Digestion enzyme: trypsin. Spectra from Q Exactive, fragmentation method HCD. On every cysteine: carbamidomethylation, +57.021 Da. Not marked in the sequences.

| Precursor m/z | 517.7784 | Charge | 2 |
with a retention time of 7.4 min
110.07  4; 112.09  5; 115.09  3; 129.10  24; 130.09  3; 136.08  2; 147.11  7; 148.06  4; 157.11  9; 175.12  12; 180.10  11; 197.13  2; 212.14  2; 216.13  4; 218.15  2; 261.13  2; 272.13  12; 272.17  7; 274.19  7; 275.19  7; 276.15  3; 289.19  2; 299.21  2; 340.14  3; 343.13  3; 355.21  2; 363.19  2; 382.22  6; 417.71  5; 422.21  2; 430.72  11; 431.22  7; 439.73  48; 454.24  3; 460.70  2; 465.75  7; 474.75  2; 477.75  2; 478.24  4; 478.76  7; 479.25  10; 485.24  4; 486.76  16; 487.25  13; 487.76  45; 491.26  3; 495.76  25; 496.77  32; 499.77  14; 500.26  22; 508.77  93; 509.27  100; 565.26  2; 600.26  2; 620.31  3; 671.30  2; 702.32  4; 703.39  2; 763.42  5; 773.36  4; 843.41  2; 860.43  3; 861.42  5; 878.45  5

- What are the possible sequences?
  1. RDSFRTPR	probable

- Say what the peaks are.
  R-NH3 immonium	112.09
y1-H2O	157.11
y1	175.12
b2	272.13
y2	272.17
y3-H2O	355.21
y6 2+	382.22
b7-NH3 2+	422.21
b7 2+	430.72
y7-NH3 2+	431.22
y7 2+	439.73
precursor-H2O 2+	508.77
precursor-NH3 2+	509.27
y6	763.42
b7-NH3	843.41
b7	860.43
y7-NH3	861.42
y7	878.45

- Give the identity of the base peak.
  m/z 509.27: precursor-NH3 2+, the whole peptide after loss of ammonia.

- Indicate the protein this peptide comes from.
  Myosin-binding protein C, cardiac-type (MYBPC3, Q14896), residues 302 to 309.

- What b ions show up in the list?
  b2 and b7.